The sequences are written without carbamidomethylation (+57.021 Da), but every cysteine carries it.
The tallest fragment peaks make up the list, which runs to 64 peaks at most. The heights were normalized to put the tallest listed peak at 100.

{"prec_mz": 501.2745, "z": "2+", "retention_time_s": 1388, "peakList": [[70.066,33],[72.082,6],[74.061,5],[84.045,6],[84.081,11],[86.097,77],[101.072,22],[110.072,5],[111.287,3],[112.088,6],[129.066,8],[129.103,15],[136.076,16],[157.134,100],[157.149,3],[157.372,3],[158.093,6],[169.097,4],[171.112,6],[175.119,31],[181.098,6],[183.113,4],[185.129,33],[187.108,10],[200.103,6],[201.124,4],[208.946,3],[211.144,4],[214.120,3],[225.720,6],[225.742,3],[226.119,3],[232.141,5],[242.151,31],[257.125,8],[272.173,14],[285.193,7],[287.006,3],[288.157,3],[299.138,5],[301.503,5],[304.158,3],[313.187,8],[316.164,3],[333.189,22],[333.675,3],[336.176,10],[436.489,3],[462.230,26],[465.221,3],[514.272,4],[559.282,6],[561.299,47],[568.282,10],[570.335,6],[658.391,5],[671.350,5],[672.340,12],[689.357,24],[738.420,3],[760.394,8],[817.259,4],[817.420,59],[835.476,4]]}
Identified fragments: y1+ at 175.119, y2+ at 232.141, y3+ at 333.189, y4+ at 462.230, y5+ at 561.299, y6+ at 689.357, y7+ at 760.394, y8+ at 817.420, b2+ at 185.129, b3+ at 242.151, b4+ at 313.187, y1-NH3+ at 158.093, y3-NH3+ at 316.164, y6-H2O+ at 671.350, y6-H2O++ at 336.176, a2+ at 157.134, a4+ at 285.193, int(GA) at 129.066, int(LG) at 171.112, int(AQ) at 200.103, int(GAQ) at 257.125, Imm-V at 72.082, Imm-T at 74.061, Imm-E-H2O at 84.045, Imm-L/I at 86.097, Imm-Q at 101.072, Imm-R-NH3 at 112.088
ID: ALGAQVETGR
Assignment confidence: 0.99
Mods: none; Chemical formula: C41H72N14O15; Monoisotopic mass: 1000.5302 Da; Error: +4.3 ppm; Backbone bonds with an ion: 8 of 9; Source protein: D-aminoacyl-tRNA deacylase (dtd, A0ABY6IAV9); Position in protein: 115-124; Organism: Streptomyces peucetius; Order taken from the database: A1-L2

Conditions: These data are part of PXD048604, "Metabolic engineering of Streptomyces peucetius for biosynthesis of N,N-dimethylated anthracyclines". Sample species: Streptomyces peucetius subsp. caesius. Digestion enzyme: trypsin. Acquisition: HCD on Q Exactive HF.